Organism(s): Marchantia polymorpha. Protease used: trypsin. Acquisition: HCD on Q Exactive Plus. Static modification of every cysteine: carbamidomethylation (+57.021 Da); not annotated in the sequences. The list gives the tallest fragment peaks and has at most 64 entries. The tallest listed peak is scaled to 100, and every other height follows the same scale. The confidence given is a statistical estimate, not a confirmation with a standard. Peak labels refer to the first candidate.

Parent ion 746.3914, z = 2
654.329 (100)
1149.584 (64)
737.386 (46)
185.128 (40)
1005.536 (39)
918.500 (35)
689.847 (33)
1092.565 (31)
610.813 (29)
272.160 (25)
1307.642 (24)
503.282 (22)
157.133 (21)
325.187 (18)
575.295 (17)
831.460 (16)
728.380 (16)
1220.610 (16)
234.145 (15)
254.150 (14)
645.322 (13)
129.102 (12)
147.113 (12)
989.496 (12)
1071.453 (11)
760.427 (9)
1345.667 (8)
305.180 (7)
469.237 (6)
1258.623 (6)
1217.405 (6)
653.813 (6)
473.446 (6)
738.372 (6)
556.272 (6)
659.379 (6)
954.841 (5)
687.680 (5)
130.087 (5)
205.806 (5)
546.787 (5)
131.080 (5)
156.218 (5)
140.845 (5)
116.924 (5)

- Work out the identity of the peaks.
  y_1-H2O (129.102), y_1-NH3 (130.087), y_1 (147.113), a_2 (157.133), b_2 (185.128), y_2 (234.145), b_3-H2O (254.150), b_3 (272.160), y_3 (305.180), b_4-H2O (325.187), b_6-H2O (469.237), y_5 (503.282), y_11++ (546.787), b_7-H2O (556.272), y_12++ (575.295), y_13++ (610.813), y_14-H2O++ (645.322), y_14++ (654.329), y_6 (659.379), y_15++ (689.847), parent-H2O++ (737.386), y_7 (760.427), y_8 (831.460), y_9 (918.500), b_11 (989.496), y_10 (1005.536), y_11 (1092.565), y_12 (1149.584), y_13 (1220.610), b_14 (1258.623), y_14 (1307.642), b_15 (1345.667)

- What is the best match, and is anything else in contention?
  LASAGSSSATRPTASK
Assignment confidence: secure, 99%